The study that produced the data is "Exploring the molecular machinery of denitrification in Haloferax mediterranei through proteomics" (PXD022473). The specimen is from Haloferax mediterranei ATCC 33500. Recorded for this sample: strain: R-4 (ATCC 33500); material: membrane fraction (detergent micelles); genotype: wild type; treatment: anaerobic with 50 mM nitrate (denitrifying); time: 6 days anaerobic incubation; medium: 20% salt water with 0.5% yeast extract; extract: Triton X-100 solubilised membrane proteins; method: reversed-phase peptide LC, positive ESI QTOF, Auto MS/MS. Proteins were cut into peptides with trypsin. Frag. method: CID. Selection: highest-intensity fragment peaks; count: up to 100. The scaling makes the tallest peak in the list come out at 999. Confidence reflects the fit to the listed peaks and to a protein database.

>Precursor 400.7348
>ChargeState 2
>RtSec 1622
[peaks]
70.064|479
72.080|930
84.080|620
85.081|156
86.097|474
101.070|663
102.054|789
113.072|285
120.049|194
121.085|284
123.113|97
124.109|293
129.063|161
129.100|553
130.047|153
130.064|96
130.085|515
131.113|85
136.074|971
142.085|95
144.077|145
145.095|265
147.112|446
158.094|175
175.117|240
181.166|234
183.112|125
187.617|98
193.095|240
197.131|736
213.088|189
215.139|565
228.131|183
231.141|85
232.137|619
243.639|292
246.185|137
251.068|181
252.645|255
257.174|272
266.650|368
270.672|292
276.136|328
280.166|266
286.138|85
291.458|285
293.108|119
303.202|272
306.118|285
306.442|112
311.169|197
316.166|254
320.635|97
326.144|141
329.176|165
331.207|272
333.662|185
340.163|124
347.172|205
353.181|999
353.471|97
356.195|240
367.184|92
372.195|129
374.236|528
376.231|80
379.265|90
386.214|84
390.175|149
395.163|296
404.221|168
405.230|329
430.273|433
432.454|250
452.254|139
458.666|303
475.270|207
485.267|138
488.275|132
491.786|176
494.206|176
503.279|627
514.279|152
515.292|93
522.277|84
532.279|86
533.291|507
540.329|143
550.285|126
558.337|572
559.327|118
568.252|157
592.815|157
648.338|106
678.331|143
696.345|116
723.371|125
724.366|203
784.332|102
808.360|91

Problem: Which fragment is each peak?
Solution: {"y1": 175.117, "y2": 232.137, "y3": 331.207, "y4": 430.273, "y5": 558.337, "y1-NH3": 158.094, "b3-H2O": 353.181, "b4-H2O": 452.254, "a1": 102.054, "a2": 215.139, "V immonium": 72.080, "L/I immonium": 86.097, "Q immonium": 101.070}

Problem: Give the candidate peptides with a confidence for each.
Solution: EIQVVGR [confident]

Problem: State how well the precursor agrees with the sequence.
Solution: Error -0.2 ppm vs. calculated m/z 400.7349.